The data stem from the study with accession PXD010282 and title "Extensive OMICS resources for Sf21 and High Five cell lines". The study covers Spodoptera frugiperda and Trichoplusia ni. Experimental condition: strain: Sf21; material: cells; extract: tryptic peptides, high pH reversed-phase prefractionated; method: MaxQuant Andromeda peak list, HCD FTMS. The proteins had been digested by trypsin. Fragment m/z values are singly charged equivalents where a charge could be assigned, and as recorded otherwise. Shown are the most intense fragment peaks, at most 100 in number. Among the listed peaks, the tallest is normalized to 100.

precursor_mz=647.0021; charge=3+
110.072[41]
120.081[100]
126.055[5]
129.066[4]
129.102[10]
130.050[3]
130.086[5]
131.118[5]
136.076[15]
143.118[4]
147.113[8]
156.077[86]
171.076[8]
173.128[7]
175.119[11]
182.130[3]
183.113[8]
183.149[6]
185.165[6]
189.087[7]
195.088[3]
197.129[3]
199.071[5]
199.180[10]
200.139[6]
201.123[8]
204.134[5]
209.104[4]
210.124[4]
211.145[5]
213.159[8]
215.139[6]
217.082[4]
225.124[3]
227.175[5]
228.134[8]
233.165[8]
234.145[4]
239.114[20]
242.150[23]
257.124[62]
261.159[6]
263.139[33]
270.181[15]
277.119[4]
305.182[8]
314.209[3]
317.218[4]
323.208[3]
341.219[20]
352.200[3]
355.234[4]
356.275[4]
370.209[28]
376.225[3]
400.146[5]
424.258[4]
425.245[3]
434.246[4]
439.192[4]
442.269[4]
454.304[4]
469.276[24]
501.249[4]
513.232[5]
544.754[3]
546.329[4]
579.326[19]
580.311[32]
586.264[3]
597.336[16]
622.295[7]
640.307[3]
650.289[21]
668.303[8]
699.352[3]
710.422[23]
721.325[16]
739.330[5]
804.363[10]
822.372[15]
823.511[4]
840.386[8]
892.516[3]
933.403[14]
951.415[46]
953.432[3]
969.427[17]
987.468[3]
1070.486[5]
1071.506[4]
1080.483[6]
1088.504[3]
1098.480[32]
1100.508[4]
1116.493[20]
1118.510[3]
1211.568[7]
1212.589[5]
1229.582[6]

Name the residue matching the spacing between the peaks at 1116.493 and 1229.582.
The difference is 113.089, which corresponds to leucine or isoleucine (L/I), residue mass 113.084.

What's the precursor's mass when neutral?
From (m/z − 1.00728) × 3 we get 1937.984 Da.

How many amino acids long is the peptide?
Its length is 17 residues.

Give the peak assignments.
  156.077 y1 +H
  257.124 y2 +T
  129.066 y2²⁺
  370.209 y3 +L
  469.276 y4 +V
  597.336 y5 +Q
  710.422 y6 +L
  823.511 y7 +L
  217.082 b2 +ES
  668.303 b6
  739.330 b7 +A
  840.386 b8 +T
  969.427 b9 +E
  1116.493 b10 +F
  1229.582 b11 +L
  239.114 y2-H2O
  352.200 y3-H2O
  579.326 y5-H2O
  580.311 y5-NH3
  199.071 b2-H2O
  400.146 b4-H2O
  513.232 b5-H2O
  650.289 b6-H2O
  721.325 b7-H2O
  822.372 b8-H2O
  951.415 b9-H2O
  1098.480 b10-H2O
  1211.568 b11-H2O
  189.087 a2
  640.307 a6
  1088.504 a10
  185.165 int(VL-CO)
  197.129 int(LT-H2O)
  199.180 int(LL-CO)
  200.139 int(NL-CO)
  209.104 int(HA)
  213.159 int(VL)
  215.139 int(LT)
  227.175 int(LL)
  228.134 int(NL)
  233.165 int(FL-CO)
  242.150 int(LQ)
  261.159 int(FL)
  277.119 int(EF)
  314.209 int(VLT)
  341.219 int(LQV)
  355.234 int(LLQ)
  439.192 int(HATE)
  442.269 int(QVLT)
  454.304 int(LLQV)
  110.072 imm(H)
  120.081 imm(F)

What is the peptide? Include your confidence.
{"ESSNLHATEFLLQVLTH": 0.99}

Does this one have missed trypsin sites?
None present.